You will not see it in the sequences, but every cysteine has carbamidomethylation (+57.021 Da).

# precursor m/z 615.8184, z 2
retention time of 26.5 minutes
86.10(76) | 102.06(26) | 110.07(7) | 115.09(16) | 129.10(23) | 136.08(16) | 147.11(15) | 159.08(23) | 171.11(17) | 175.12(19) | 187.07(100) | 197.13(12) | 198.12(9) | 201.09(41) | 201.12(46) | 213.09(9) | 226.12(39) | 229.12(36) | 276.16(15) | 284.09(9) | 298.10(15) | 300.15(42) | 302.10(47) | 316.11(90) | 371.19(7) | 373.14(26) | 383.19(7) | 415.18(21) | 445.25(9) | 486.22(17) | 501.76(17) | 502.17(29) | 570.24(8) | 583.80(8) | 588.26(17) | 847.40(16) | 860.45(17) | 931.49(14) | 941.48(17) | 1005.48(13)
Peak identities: 86.10: L/I immonium; 102.06: E immonium; 129.10: y1-18; 147.11: y1; 201.12: a2; 229.12: b2; 276.16: y2; 300.15: b3; 371.19: b4; 486.22: b5; 501.76: y10^2; 860.45: y8; 931.49: y9
Peptide matches: {"DLAADAQKAAEK": "almost certain, 99%"}
Modified residues: none | Monoisotopic mass: 1229.6252 Da | Error: -2.4 ppm | Matched intensity: 35% | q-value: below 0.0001 | Source protein: Phasin (Pden_0959, A1B0M6) | Position in protein: 121-132 | Species: Paracoccus denitrificans

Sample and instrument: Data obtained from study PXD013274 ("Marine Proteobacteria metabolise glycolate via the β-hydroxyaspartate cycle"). This one is from Paracoccus denitrificans PD1222. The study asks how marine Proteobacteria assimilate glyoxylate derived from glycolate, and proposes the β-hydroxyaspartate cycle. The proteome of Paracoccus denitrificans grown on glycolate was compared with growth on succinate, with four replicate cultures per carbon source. Conditions of this sample: strain: PD1222; material: cells; time: mid-exponential phase; extract: SDS lysate, tryptic peptides (SP3). Digest: trypsin. Data were collected on Q Exactive.